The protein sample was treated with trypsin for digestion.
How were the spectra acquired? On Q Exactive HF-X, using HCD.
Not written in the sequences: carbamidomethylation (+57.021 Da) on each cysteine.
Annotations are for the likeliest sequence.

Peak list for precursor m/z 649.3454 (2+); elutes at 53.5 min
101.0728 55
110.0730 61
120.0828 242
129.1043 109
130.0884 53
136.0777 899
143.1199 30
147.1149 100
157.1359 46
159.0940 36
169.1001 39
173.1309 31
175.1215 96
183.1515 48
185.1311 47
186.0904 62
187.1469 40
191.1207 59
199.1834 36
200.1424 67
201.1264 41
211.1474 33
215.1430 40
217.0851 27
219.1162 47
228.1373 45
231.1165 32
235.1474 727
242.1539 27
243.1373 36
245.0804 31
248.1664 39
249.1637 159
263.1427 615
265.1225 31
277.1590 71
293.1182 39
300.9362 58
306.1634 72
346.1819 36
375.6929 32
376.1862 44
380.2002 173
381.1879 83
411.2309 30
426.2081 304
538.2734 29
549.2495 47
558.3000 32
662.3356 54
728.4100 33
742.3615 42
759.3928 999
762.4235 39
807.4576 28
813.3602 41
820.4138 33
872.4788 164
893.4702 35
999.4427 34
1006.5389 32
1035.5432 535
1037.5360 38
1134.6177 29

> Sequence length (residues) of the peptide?
Residues: 10.

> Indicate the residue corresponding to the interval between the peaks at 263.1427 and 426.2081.
A residue mass of 163.0633, that of tyrosine (Y), matches the observed gap of 163.0654.

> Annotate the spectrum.
| m/z | ion |
|---|---|
| 175.12 | y1+ +R |
| 306.16 | y2+ +M |
| 549.25 | y4+ +NE |
| 662.34 | y5+ +L |
| 759.39 | y6+ +P |
| 380.20 | y6++ |
| 872.48 | y7+ +L |
| 1035.54 | y8+ +Y |
| 1134.62 | y9+ +V |
| 263.14 | b2+ +YV |
| 426.21 | b3+ +Y |
| 742.36 | y6-NH3+ |
| 235.15 | a2+ |
| 183.15 | internal LP-CO |
| 200.14 | internal LN-CO |
| 211.15 | internal LP |
| 228.14 | internal LN |
| 249.16 | internal YL-CO |
| 277.16 | internal YL |
| 136.08 | imm Y |

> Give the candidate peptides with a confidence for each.
YVYLPLNEMR
Posterior probability: 99%
Other candidates: -

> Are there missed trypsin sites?
Zero missed sites.